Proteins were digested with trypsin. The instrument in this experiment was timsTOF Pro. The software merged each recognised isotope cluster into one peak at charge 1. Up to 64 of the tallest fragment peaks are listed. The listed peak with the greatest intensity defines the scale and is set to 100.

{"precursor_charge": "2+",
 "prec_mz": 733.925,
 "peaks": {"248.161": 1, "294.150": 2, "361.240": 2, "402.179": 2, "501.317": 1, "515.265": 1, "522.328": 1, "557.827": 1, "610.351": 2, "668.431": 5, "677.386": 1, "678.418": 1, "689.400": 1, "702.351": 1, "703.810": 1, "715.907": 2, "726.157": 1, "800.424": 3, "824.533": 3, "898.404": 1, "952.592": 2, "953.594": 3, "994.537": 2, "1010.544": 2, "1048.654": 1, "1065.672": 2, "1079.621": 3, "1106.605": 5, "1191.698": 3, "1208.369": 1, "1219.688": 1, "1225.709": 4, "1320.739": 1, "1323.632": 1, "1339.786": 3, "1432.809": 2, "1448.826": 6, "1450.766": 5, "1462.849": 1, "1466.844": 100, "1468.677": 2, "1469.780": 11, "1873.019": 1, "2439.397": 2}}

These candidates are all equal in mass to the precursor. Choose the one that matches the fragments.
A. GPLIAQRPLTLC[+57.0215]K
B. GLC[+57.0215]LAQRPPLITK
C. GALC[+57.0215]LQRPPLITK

C = GALC[+57.0215]LQRPPLITK.

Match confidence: very high
Fragment matches:
1466.844,parent
1106.605,b10
668.431,y6
1225.709,y10
824.533,y7
1191.698,a11
1065.672,y9
610.351,b11(2+)
402.179,b4
952.592,y8
361.240,y3
1320.739,b12
515.265,b5
1219.688,b11
248.161,y2
1048.654,y9-NH3